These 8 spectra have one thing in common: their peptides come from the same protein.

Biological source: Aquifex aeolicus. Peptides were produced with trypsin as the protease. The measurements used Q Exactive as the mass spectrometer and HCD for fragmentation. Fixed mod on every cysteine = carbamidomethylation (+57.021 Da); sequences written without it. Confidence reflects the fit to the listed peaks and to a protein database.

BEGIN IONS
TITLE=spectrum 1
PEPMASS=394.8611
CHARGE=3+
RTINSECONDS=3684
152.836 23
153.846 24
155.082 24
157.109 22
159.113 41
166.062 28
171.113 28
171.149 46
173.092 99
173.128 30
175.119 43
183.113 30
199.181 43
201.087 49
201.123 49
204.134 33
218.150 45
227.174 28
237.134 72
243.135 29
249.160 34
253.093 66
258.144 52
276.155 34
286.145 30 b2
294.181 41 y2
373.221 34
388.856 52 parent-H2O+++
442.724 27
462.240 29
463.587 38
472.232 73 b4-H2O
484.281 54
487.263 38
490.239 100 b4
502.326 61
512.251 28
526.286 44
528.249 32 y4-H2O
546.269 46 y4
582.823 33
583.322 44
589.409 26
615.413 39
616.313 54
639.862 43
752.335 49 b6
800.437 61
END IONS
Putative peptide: ERFGFDHFK, 0.95

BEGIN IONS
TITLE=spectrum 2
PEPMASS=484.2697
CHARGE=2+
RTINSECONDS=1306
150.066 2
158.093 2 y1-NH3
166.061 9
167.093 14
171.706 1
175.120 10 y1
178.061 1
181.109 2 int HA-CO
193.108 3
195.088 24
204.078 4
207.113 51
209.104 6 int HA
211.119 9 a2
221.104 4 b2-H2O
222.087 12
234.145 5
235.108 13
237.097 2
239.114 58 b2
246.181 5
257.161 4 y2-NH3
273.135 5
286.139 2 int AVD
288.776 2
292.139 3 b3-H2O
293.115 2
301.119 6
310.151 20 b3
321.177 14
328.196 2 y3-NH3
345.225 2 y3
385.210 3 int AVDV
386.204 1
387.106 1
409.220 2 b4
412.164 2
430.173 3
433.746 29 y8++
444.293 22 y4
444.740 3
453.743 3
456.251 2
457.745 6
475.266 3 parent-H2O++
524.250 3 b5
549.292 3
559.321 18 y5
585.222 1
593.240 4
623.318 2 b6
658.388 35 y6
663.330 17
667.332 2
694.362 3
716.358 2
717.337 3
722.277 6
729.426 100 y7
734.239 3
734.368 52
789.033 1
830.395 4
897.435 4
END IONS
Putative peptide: THAVDVAVR, 0.99
Likely interfering peptide: AYANDISSK, charge 2, m/z 484.74; its peaks: y2 = 234.145, b2 = 235.108, y3 = 321.177, y5 = 549.292, y6 = 663.330, y7 = 734.368, y8 = 897.435

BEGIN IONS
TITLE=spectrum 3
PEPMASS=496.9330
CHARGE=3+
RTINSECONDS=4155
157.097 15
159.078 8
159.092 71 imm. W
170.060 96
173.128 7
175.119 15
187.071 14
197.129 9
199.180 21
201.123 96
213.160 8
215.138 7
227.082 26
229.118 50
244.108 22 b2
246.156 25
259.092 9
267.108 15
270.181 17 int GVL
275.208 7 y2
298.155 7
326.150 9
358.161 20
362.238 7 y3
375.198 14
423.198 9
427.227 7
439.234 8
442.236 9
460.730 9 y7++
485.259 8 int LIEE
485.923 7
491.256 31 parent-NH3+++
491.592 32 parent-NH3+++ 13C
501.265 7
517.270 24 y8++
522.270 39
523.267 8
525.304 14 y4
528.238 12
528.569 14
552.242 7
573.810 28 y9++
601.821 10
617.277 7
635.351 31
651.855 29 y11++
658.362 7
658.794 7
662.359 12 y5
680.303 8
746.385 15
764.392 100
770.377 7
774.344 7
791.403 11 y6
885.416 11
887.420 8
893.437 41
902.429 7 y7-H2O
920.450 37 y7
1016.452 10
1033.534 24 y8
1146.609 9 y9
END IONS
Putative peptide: WGVLIEEHYSKK, 0.99
Likely interfering peptide: VEELFEAR, charge 2, m/z 496.76; its peaks: y1 = 175.119, b2 = 229.118, y2 = 246.156, b3 = 358.161, y3 = 375.198, y4 = 522.270, y5 = 635.351, y6 = 764.392, y7 = 893.437

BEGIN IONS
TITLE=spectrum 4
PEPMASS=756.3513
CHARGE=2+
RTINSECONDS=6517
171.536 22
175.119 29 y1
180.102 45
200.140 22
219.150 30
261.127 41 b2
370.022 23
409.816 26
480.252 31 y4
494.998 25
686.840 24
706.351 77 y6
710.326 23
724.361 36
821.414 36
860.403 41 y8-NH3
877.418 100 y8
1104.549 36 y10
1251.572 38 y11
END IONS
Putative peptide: IM(ox)M(ox)NIGNPESAFR, 0.99

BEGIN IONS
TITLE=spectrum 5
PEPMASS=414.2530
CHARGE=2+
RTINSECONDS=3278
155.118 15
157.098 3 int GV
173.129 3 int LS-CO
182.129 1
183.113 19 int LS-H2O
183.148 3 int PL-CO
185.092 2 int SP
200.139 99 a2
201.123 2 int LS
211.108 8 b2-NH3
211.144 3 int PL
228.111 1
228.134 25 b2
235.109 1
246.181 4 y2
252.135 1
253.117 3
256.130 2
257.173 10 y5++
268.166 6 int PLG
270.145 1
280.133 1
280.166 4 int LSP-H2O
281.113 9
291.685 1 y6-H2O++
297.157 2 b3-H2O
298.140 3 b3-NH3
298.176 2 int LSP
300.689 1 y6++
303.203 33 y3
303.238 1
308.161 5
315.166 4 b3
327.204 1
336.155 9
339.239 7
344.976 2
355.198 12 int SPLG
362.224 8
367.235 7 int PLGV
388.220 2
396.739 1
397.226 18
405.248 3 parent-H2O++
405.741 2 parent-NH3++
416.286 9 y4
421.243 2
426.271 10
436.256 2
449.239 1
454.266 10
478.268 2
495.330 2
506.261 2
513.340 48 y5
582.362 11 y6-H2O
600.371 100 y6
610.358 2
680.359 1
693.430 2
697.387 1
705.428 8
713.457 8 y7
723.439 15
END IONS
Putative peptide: NLSPLGVK, 0.99

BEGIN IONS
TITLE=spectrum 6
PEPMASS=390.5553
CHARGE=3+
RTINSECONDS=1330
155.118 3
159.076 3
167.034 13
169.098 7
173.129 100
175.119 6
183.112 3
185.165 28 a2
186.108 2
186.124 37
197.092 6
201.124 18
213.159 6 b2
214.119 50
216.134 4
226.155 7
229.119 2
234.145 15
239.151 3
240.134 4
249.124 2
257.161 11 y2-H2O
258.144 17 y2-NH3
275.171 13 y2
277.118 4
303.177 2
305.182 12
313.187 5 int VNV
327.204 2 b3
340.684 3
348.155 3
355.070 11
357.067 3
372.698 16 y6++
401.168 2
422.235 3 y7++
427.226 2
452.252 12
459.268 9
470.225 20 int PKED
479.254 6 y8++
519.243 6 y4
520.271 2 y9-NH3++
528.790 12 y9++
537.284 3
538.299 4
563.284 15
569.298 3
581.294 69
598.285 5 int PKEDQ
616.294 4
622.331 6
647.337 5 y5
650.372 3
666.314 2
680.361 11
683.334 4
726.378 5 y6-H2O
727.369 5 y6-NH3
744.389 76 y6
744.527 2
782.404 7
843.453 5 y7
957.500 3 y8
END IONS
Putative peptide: IVNVPKEDQK, 0.99
Likely interfering peptide: TVEFASK, charge 2, m/z 391.21; its peaks: b2 = 201.124, y2 = 234.145, y3 = 305.182, y4 = 452.252, y5 = 581.294, y6 = 680.361

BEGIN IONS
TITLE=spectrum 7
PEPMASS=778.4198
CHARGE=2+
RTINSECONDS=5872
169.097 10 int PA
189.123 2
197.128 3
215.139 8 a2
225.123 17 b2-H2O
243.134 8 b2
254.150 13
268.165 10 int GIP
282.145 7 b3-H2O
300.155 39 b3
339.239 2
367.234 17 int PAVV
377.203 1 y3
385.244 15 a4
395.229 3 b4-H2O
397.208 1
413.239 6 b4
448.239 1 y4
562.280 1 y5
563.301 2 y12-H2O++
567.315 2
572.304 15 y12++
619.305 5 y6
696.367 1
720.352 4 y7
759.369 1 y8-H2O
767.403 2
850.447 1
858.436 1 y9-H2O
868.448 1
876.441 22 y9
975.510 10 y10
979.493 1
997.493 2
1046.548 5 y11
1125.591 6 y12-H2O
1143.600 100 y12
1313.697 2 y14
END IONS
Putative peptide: ELGIPAVVGTGNATEK, 0.99

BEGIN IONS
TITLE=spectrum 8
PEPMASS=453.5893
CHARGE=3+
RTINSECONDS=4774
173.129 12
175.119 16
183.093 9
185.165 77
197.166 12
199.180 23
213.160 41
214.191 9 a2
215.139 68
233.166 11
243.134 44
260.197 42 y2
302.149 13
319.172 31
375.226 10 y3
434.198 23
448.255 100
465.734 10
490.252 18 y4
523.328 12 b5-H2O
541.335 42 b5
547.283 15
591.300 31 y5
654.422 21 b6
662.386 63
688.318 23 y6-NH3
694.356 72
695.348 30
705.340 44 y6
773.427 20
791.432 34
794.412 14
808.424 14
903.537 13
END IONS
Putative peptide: KILEGLNTDDLK, 0.99

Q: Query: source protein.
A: Phosphoenolpyruvate synthase (ppsA, O67899).

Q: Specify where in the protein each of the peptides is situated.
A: NLSPLGVK (37-44), KILEGLNTDDLK (71-82), THAVDVAVR (121-129), ERFGFDHFK (179-187), IVNVPKEDQK (280-289), WGVLIEEHYSKK (304-315), ELGIPAVVGTGNATEK (440-455), IMMNIGNPESAFR (498-510).

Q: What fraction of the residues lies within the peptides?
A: Coverage = 89/856 residues = 10%.